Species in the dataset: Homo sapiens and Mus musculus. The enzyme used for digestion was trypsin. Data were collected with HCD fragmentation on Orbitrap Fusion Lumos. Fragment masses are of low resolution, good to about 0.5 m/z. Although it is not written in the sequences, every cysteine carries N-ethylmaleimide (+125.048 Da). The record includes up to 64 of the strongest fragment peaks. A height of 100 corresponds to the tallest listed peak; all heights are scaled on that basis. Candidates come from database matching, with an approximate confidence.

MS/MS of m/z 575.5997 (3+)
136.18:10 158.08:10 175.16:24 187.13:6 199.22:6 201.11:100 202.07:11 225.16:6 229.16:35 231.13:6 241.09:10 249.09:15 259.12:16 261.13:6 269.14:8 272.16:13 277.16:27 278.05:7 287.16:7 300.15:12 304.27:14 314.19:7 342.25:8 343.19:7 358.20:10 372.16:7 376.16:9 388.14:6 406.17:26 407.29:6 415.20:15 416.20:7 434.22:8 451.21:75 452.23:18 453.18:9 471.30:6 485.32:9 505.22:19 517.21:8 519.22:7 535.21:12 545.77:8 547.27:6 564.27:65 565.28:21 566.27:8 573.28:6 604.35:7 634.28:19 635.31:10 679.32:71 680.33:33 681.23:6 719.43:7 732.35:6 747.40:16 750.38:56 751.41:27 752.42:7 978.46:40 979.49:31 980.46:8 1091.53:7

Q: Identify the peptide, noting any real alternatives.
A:
1. VEFEELCADLFER | 0.99

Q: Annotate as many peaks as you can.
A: y1 175.16, y2 304.27, y3 451.21, y4 564.27, y5 679.32, y6 750.38, y7 978.46, y8 1091.53, b2 229.16, b3 376.16, b4 505.22, b5 634.28, b6 747.40, y1-NH3 158.08, y2-NH3 287.16, y3-NH3 434.22, y4-NH3 547.27, y6-H2O 732.35, b3-H2O 358.20, a2 201.11, y3 M+1 452.23, y4 M+1 565.28, b5 M+1 635.31, y5 M+1 680.33, y6 M+1 751.41, y7 M+1 979.49

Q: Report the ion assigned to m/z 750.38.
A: The annotation at m/z 750.38 is y6, which stands for the last 6 residues (ADLFER), charge 1+.

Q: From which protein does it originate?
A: Hypoxia up-regulated protein 1 (HYOU1, Q9Y4L1, Homo sapiens), residues 346 to 358.

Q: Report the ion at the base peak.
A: m/z 201.11 represents a2, namely the first 2 residues (VE), charge 1+, minus CO.

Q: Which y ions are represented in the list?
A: y1, y2, y3, y4, y5, y6, y7 and y8.